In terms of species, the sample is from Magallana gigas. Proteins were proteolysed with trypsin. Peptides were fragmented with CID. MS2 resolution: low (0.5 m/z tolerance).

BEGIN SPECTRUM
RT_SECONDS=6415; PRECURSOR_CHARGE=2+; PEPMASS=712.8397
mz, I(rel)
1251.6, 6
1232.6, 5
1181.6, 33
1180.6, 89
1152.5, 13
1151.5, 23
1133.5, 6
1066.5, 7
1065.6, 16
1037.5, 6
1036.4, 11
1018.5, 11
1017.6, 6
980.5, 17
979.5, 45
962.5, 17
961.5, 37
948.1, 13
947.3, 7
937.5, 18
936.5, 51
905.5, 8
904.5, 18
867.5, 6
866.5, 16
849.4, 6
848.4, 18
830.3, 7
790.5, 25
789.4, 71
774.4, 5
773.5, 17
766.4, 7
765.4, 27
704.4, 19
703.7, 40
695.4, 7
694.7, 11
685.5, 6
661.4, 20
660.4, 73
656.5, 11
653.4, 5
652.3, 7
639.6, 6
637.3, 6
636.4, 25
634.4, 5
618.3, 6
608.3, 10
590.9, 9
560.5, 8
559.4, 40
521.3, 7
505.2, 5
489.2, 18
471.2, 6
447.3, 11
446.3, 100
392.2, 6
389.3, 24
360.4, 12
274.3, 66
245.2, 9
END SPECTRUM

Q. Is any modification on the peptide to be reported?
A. The answer is no.

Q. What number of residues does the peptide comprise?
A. Residues: 12.

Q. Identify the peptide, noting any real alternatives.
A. LMDEFETIGDVR
Match confidence: 99%
Not ruled out: none in contention

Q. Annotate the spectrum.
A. 446.3 [y4] | 1180.6 [y10] | 660.4 [y6] | 789.4 [y7] | 274.3 [y2] | 936.5 [y8] | 979.5 [b8] | 703.7 [p-H2O^2] | 559.4 [y5] | 961.5 [b8-H2O] | 1181.6 [y10 isotope] | 765.4 [b6] | 636.4 [b5] | 790.5 [y7 isotope] | 389.3 [y3] | 1151.5 [b10] | 661.4 [y6 isotope] | 848.4 [b7-H2O] | 937.5 [y8 isotope] | 489.2 [b4] | 980.5 [b8 isotope] | 962.5 [b8-H2O isotope] | 1065.6 [y9] | 866.5 [b7] | 1152.5 [b10 isotope] | 360.4 [b3] | 1036.4 [b9] | 1018.5 [b9-H2O] | 447.3 [y4 isotope] | 656.5 [y11^2] | 608.3 [a5] | 245.2 [b2] | 590.9 [y10^2] | 560.5 [y5 isotope] | 766.4 [b6 isotope] | 1066.5 [y9 isotope] | 1037.5 [b9 isotope] | 637.3 [b5 isotope] | 1133.5 [b10-H2O] | 867.5 [b7 isotope] | 471.2 [b4-H2O] | 618.3 [b5-H2O] | 1232.6 [b11-H2O]

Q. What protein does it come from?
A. Alanine--glyoxylate aminotransferase 2, mitochondrial (A0A8W8K423), residues 398 to 409 (not unique: other genes encoding it, 3).

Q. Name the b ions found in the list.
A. b2, b3, b4, b5, b6, b7, b8, b9 and b10.

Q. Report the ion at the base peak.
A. The m/z 446.3 peak is y4, meaning the last 4 residues (GDVR), charge 1+.